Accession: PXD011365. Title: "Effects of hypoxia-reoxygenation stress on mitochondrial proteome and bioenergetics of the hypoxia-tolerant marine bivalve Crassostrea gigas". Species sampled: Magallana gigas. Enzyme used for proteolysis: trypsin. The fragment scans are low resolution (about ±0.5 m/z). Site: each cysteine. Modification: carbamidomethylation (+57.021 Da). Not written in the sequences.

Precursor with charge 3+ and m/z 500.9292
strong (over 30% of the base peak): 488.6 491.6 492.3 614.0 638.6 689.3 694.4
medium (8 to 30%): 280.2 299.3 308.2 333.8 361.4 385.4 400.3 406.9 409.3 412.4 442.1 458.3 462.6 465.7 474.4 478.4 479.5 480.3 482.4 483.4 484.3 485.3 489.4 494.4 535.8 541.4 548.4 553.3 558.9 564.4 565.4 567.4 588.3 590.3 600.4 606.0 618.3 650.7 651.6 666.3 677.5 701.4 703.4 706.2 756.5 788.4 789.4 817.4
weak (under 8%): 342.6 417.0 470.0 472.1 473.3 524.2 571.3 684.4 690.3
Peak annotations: 361.4 y3, 458.3 y4, 618.3 y5, 689.3 y6, 817.4 y7, 409.3 y7 2+, 465.7 y8 2+, 558.9 y10 2+, 694.4 y13 2+, 571.3 b6, 684.4 b7, 342.6 b7 2+, 406.9 b8 2+, 690.3 y6 iso1
Best hit: LGDVVSIQACPDVK (99%)
Modifications: only the fixed ones; Error: +0.3 ppm; Share of listed intensity explained: 21%; Precursor neutral mass: 1499.766 Da; Residues the ladder does not order: G2-V4, V5-S6, D12-K14